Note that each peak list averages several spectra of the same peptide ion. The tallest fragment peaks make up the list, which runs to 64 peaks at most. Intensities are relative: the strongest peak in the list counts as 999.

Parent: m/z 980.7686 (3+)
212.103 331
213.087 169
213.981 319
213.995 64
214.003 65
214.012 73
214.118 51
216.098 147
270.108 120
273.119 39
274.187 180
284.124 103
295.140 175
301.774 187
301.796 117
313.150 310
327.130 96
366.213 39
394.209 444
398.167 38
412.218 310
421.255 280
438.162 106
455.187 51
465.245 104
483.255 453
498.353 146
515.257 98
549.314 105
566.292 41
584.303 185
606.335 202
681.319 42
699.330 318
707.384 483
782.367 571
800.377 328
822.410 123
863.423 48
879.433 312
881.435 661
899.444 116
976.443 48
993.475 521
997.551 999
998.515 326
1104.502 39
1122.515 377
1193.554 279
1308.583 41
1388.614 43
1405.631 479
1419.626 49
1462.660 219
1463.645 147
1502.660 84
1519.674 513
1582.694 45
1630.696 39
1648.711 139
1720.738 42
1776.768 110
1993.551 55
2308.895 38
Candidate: SGAM[+15.9949]ATDTVVNTGAEGGPDAENGDTGQFVR
Confidence in the match: 99%
Next best: none
PTMs: oxidation on M4; Elemental formula: C118H186N36O50S; Matched intensity: 44%; Bonds covered: 17 of 29; Order not shown by the fragments: S1-A3, M4-T12, G13-A14, V29-R30
Annotation: 274.187 [y2], 421.255 [y3], 549.314 [y4], 606.335 [y5], 707.384 [y6], 822.410 [y7], 879.433 [y8], 993.475 [y9], 1122.515 [y10], 1193.554 [y11], 1308.583 [y12], 1405.631 [y13], 1462.660 [y14], 1519.674 [y15], 1648.711 [y16], 1776.768 [y18], 216.098 [b3], 976.443 [y9-NH3], 1104.502 [y10-H2O], 1388.614 [y13-NH3], 1502.660 [y15-NH3], 1630.696 [y16-H2O], 212.103 [internal GGP], 270.108 [internal GPD], 273.119 [internal NTG], 284.124 [internal PDA], 327.130 [internal GGPD], 1463.645 [y14 isotope]

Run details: Organism: Escherichia coli. The data were collected using HCD fragmentation.